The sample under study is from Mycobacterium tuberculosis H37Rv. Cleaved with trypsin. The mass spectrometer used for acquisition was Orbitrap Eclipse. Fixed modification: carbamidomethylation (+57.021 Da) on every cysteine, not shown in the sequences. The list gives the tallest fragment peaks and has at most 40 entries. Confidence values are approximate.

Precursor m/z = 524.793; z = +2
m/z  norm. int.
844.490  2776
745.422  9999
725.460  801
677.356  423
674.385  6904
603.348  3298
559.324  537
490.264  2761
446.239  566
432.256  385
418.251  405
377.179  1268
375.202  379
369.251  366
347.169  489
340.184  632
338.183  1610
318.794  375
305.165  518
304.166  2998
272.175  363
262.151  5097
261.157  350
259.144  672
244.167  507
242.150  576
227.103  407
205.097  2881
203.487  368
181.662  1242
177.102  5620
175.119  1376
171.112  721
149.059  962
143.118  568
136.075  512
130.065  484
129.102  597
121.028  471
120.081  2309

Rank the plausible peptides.
GFVAALLDSR
Posterior probability: 0.99

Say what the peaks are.
120.08 -> imm F; 143.12 -> int VA-28; 171.11 -> int VA; 175.12 -> y1; 177.10 -> a2; 205.10 -> b2; 242.15 -> int VAA; 262.15 -> y2; 304.17 -> b3; 369.25 -> int AALL; 375.20 -> b4; 377.18 -> y3; 446.24 -> b5; 490.26 -> y4; 559.32 -> b6; 603.35 -> y5; 674.39 -> y6; 745.42 -> y7; 844.49 -> y8